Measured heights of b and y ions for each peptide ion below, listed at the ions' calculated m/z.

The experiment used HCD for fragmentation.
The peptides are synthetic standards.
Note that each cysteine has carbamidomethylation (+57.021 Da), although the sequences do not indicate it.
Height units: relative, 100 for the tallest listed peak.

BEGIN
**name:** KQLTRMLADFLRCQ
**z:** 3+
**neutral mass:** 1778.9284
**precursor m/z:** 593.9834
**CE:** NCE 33
m/e	I	annotation
147.0764	18	y1
257.1608	4	b2
307.1071	5	y2
314.2005	2	b5 2+
362.1840	1	y5 2+
370.2449	2	b3
379.7207	2	b6 2+
436.2628	4	b7 2+
463.2082	5	y3
471.7813	4	b8 2+
529.2948	8	b9 2+
576.2922	9	y4
602.8290	3	b10 2+
655.3288	2	y10 2+
659.3710	2	b11 2+
705.8527	17	y11 2+
723.3607	20	y5
737.4216	2	b12 2+
762.3947	84	y12 2+
817.4369	7	b13 2+
826.4240	100	y13 2+
838.3876	9	y6
909.4247	8	y7
1022.5088	2	y8
1153.5493	2	y9
END

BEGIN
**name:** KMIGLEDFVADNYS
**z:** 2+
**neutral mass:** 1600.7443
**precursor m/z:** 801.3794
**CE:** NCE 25
m/e	I	annotation
106.0499	1	y1
260.1427	7	b2
269.1132	53	y2
373.2268	20	b3
383.1561	11	y3
430.2483	4	b4
467.7388	4	b8 2+
498.1831	7	y4
517.2729	11	b9 2+
543.3323	30	b5
552.7916	7	b10 2+
569.2202	17	y5
610.3050	23	b11 2+
667.3265	39	b12 2+
668.2886	6	y6
672.3749	18	b6
748.8582	100	b13 2+
787.4019	16	b7
934.4703	31	b8
1033.5387	84	b9
1059.4265	2	y9
1104.5758	37	b10
1219.6028	28	b11
1229.5321	2	y11
1333.6456	39	b12
END

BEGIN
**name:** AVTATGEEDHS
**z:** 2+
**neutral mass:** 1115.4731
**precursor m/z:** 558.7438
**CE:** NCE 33
m/e	I	annotation
171.1128	60	b2
243.1088	23	y2
272.1605	27	b3
343.1976	6	b4
358.1357	16	y3
387.6487	12	y7 2+
444.2453	4	b5
473.6911	5	y9 2+
487.1783	12	y4
616.2209	8	y5
673.2424	57	y6
774.2900	93	y7
845.3271	42	y8
946.3748	100	y9
END